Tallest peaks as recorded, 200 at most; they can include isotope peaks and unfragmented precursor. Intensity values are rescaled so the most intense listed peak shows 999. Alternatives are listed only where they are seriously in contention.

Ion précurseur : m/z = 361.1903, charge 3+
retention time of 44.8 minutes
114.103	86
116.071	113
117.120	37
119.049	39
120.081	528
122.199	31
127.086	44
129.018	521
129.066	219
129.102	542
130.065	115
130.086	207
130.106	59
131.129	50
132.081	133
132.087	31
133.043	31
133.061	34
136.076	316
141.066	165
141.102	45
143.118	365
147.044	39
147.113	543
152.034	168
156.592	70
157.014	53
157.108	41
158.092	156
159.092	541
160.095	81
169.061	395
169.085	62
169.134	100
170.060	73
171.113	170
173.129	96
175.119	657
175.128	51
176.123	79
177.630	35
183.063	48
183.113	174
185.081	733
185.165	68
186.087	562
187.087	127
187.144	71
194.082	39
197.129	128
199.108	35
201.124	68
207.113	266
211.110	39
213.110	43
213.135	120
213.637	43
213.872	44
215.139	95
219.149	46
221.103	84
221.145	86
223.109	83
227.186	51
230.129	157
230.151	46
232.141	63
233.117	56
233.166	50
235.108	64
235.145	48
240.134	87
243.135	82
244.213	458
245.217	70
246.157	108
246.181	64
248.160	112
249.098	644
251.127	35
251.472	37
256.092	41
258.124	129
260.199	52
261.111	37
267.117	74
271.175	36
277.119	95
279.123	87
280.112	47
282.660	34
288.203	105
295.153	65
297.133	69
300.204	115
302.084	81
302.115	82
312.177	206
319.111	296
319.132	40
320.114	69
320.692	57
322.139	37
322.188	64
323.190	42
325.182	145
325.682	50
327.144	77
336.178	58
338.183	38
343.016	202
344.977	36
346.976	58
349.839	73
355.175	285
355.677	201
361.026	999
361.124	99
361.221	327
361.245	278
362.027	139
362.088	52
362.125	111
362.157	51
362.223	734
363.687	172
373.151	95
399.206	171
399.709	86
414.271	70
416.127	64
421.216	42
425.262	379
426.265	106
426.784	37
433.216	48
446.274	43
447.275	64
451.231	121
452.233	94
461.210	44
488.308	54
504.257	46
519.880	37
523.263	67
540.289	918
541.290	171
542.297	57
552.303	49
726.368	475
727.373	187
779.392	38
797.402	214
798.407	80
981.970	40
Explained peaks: 175.119: y1 +R, 312.177: y2 +H, 156.592: y2^2, 425.262: y3 +L, 213.135: y3^2, 540.289: y4 +D, 726.368: y5 +W, 363.687: y5^2, 797.402: y6 +A, 399.206: y6^2, 186.087: b2 +GQ, 157.108: y1-H2O, 295.153: y2-NH3, 523.263: y4-NH3, 355.175: y5-NH3^2, 779.392: y6-H2O, 504.257: y8-NH3^2, 169.061: b2-NH3, 338.183: b4-H2O, 158.092: a2, 373.151: int(AWD), 159.092: imm(W), 160.095: imm(W) M+1, 176.123: y1 M+1, 213.637: y3^2 M+1, 355.677: y5-NH3^2 M+1, 399.709: y6^2 M+1, 426.265: y3 M+1, 541.290: y4 M+1, 542.297: y4 M+2, 727.373: y5 M+1, 798.407: y6 M+1
Peptide: GQVAWDLHR (very high)
Elemental formula: C48H72N16O13 | Precursor mass error: +2.4 ppm | Matched intensity: 30% | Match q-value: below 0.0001 | Source protein: MMS19 nucleotide excision repair protein (EHI_129310, C4M9W4) | Neutral mass: 1080.549 Da

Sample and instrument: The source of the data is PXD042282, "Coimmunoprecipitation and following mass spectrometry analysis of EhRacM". The biological source of the sample is Entamoeba histolytica HM-1:IMSS. Recorded for this sample: strain: HM-1:IMSS; material: trophozoites; genotype: HA-EhRacM overexpression; treatment: DSP crosslinking; medium: BIS medium; extract: anti-HA co-immunoprecipitation eluate. The digest was prepared with trypsin. The mass spectrometer was Orbitrap Fusion Lumos.